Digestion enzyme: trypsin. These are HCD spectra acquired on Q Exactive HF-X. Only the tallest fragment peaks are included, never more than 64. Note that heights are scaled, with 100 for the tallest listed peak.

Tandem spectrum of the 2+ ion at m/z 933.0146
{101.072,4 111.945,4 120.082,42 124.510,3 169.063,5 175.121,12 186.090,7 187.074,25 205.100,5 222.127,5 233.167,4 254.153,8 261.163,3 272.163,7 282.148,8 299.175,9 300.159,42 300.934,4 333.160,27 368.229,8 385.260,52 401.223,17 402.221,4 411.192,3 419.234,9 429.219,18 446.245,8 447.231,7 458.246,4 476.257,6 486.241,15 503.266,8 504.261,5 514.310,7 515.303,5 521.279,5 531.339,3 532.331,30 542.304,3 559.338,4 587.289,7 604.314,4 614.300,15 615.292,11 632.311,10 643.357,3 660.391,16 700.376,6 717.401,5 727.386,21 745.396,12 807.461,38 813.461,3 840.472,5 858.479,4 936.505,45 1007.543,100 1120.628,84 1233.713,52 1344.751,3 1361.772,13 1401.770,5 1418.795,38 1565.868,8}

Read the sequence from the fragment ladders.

Charge 2+ and m/z 933.0146 put the neutral mass of the precursor at 1864.015 Da.

Reading from the C-terminal end, the y series starts at water plus a proton (19.018):
y1 175.121: +156.103 = R
y3 385.260: +210.139 = possibly L/I + P (order not shown)
y4 532.331: +147.071 = F
y5 660.391: +128.060 = Q
y6 807.461: +147.070 = F
y7 936.505: +129.044 = E
y8 1007.543: +71.038 = A
y9 1120.628: +113.085 = L/I
y10 1233.713: +113.085 = L/I
y11 1361.772: +128.059 = Q
y12 1418.795: +57.023 = G
y13 1565.868: +147.073 = F
Subtracting the last y ion from MH+: 299.15 = possibly L/I + W (order not shown)

b series, read from the N-terminus, starting from a proton (1.007):
b(n) 187.074: +186.067 = possibly W, or A + D, or E + G (order not shown)
b(n) 300.159: +113.085 = L/I
b(n) 447.231: +147.072 = F
b(n) 632.311: +185.080 = possibly A + N, or G + Q (order not shown)
b(n) 745.396: +113.085 = L/I
b(n) 858.479: +113.083 = L/I

Putting the steps together: (186.067 Da)LFGQLLAEFQF(210.139 Da)R. This is not a full sequence. L stands for leucine or isoleucine, which have the same mass.

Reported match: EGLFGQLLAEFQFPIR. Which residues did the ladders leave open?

EG accounts for the 186.067 gap (calc. 186.064).
PI accounts for the 210.139 gap (calc. 210.137).
Calculated mass 1863.988 Da; observed 1864.015 Da.

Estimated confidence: secure
Peaks accounted for: 101.072 imm Q, 120.082 imm F, 169.063 b2-H2O, 175.121 y1, 186.090 internal-GQ, 187.074 b2, 205.100 internal-FG, 233.167 internal-LF-CO, 261.163 internal-LF, 272.163 a3, 282.148 b3-H2O, 299.175 internal-GQL, 300.159 b3, 333.160 internal-FGQ, 368.229 y3-NH3, 385.260 y3, 419.234 a4, 429.219 b4-H2O, 446.245 internal-LFGQ, 447.231 b4, 486.241 b5-H2O, 515.303 y4-NH3, 532.331 y4, 604.314 a6, 614.300 b6-H2O, 632.311 b6, 643.357 y5-NH3, 660.391 y5, 717.401 a7, 727.386 b7-H2O, 745.396 b7, 807.461 y6, 840.472 b8-H2O, 858.479 b8, 936.505 y7, 1007.543 y8, 1120.628 y9, 1233.713 y10, 1344.751 y11-NH3, 1361.772 y11, 1401.770 y12-NH3, 1418.795 y12, 1565.868 y13